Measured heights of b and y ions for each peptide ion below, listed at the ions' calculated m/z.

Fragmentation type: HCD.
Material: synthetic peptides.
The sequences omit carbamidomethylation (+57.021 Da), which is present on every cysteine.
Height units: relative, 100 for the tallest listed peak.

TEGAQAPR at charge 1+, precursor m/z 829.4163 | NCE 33
175.119  13.0 "y1+"
272.172  35.0 "y2+"
288.119  12.0 "b3+"
343.209  21.0 "y3+"
359.156  19.0 "b4+"
487.215  14.0 "b5+"
558.252  37.0 "b6+"
599.326  100.0 "y6+"
728.369  11.0 "y7+"

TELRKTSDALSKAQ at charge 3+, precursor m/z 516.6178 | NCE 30
147.076  94.5 "y1+"
218.114  38.5 "y2+"
231.098  57.1 "b2+"
273.666  5.5 "y5++"
346.208  19.8 "y3+"
365.216  31.9 "b6++"
408.732  17.6 "b7++"
433.241  100.0 "y4+"
466.246  81.3 "b8++"
500.283  6.6 "b4+"
501.764  19.8 "b9++"
546.325  51.7 "y5+"
558.306  28.6 "b10++"
601.822  14.3 "b11++"
602.836  9.9 "y11++"
617.362  56.1 "y6+"
628.378  16.5 "b5+"
659.378  89.0 "y12++"
665.870  35.2 "b12++"
701.388  81.3 "b13++"
723.899  13.2 "y13++"
732.389  22.0 "y7+"
816.457  5.5 "b7+"
819.421  11.0 "y8+"
920.468  4.4 "y9+"
931.484  11.0 "b8+"
1002.521  7.7 "b9+"
1115.605  5.5 "b10+"

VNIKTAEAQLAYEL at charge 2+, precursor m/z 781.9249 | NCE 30
132.102  7.0 "y1+"
214.119  28.0 "b2+"
261.145  20.0 "y2+"
327.203  17.0 "b3+"
414.235  10.0 "b8++"
424.208  23.0 "y3+"
455.298  6.0 "b4+"
478.264  100.0 "b9++"
534.806  64.0 "b10++"
556.345  9.0 "b5+"
570.325  33.0 "b11++"
608.329  5.0 "y5+"
627.382  10.0 "b6+"
756.425  17.0 "b7+"
827.462  17.0 "b8+"
955.521  78.0 "b9+"
1068.605  19.0 "b10+"
1139.642  41.0 "b11+"
1302.705  10.0 "b12+"

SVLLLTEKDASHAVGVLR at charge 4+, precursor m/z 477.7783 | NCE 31
175.119  16.0 "y1+"
187.108  58.0 "b2+"
288.203  6.0 "y2+"
300.192  6.0 "b3+"
376.232  16.0 "y7++"
387.271  4.0 "y3+"
419.748  3.0 "y8++"
427.902  2.0 "y12+++"
444.293  46.0 "y4+"
455.267  11.0 "y9++"
461.584  22.0 "y13+++"
499.279  53.0 "y14+++"
500.290  4.0 "b9++"
512.780  16.0 "y10++"
536.974  40.0 "y15+++"
543.361  51.0 "y5+"
574.668  59.0 "y16+++"
576.828  43.0 "y11++"
607.691  2.0 "y17+++"
614.398  59.0 "y6+"
641.349  31.0 "y12++"
683.372  7.0 "b13++"
691.873  97.0 "y13++"
748.415  100.0 "y14++"
751.457  17.0 "y7+"
804.957  15.0 "y15++"
838.489  13.0 "y8+"
909.526  14.0 "y9+"
1024.553  17.0 "y10+"
1152.648  4.0 "y11+"

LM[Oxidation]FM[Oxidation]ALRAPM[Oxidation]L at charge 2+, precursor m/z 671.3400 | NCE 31
261.127  92.0 "b2+"
279.137  10.0 "y2+"
376.190  71.0 "y3+"
408.195  30.0 "b3+"
447.227  22.0 "y4+"
448.230  5.0 "b7++"
467.746  5.0 "y8++"
483.749  11.0 "b8++"
532.275  7.0 "b9++"
541.280  20.0 "y9++"
555.231  10.0 "b4+"
603.328  50.0 "y5+"
605.793  18.0 "b10++"
614.798  15.0 "y10++"
626.268  11.0 "b5+"
716.412  33.0 "y6+"
739.352  4.0 "b6+"
787.449  62.0 "y7+"
895.453  14.0 "b7+"
934.485  35.0 "y8+"
966.490  27.0 "b8+"
1081.553  100.0 "y9+"

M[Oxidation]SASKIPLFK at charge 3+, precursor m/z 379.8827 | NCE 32
147.113  36.0 "y1+"
235.075  22.0 "b2+"
252.663  52.0 "y4++"
294.181  100.0 "y2+"
306.112  13.0 "b3+"
373.252  2.0 "y6++"
393.144  9.0 "b4+"
407.265  34.0 "y3+"
416.768  3.0 "y7++"
452.287  2.0 "y8++"
495.803  2.0 "y9++"
504.318  98.0 "y4+"
521.239  3.0 "b5+"
617.402  9.0 "y5+"
634.323  2.0 "b6+"
745.497  2.0 "y6+"
832.529  2.0 "y7+"

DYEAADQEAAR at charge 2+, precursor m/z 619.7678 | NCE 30
175.119  9.0 "y1+"
246.156  10.0 "y2+"
279.098  82.0 "b2+"
317.193  17.0 "y3+"
380.683  3.0 "y7++"
408.140  39.0 "b3+"
446.236  16.0 "y4+"
479.177  16.0 "b4+"
550.214  2.0 "b5+"
574.294  37.0 "y5+"
689.321  70.0 "y6+"
760.358  100.0 "y7+"
831.396  72.0 "y8+"
922.342  2.0 "b8+"
960.438  56.0 "y9+"

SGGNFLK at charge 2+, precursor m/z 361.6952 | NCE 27
145.061  43.0 "b2+"
147.113  30.0 "y1+"
202.082  4.0 "b3+"
260.197  25.0 "y2+"
261.158  2.0 "y4++"
289.668  1.0 "y5++"
316.125  5.0 "b4+"
318.179  2.0 "y6++"
407.265  15.0 "y3+"
463.194  6.0 "b5+"
521.308  14.0 "y4+"
578.330  64.0 "y5+"
635.351  100.0 "y6+"